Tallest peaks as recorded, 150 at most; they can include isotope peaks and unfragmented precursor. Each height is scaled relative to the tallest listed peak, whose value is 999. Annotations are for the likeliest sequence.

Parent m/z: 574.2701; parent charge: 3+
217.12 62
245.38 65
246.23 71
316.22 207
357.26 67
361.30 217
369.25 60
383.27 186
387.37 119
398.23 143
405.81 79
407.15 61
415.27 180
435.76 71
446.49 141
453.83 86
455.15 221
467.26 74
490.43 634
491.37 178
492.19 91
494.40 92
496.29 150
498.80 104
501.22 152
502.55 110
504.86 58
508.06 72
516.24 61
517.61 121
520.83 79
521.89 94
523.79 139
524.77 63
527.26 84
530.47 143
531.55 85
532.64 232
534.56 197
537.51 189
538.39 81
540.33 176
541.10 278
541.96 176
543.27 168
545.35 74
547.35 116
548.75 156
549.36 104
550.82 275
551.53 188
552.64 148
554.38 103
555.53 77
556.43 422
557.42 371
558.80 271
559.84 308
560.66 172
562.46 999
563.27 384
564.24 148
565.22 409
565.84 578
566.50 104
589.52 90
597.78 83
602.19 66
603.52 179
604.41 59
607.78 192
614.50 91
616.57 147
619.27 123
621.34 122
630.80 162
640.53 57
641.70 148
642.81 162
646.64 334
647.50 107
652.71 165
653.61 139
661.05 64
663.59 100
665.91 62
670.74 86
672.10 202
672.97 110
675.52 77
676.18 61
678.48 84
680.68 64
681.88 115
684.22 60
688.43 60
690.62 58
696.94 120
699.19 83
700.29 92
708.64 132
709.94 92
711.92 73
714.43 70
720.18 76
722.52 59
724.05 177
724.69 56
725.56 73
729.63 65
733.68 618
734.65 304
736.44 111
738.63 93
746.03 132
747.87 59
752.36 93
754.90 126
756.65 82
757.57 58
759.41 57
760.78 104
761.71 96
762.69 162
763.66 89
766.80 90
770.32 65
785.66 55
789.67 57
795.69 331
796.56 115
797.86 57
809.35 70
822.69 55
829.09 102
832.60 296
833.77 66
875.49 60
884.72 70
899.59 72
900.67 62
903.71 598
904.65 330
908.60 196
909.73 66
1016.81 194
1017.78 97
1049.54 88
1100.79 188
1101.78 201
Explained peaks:
mz,ion
246.23,y2
361.30,y3
746.03,y12++
559.84,b9++
616.57,b10++
738.63,b12++
490.43,y8++ or y4
Peptide call: ETFNHLASW(+31.99)LEDAR - high
Chemical formula: C75H109N21O26
Calculated mass: 1719.7853 Da
Error: +1.9 ppm
Cleavages seen: 5 of 13
Protein: Rab family GTPase (Rab2-1, D8R4N2)
Position in protein: 92-105
Species: Selaginella moellendorffii
Order not shown by the fragments: E1-T2, F3-W9, A13-R14

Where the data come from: Organism of origin: Selaginella moellendorffii. Conditions of this sample: run type: fraction series; material: green tissue; extract: native protein extract, size exclusion chromatography; fraction: SEC fraction 12. Enzyme used for proteolysis: trypsin. The experiment used Orbitrap Fusion Lumos as its mass spectrometer. Expect fragment mass errors of up to 0.5 m/z.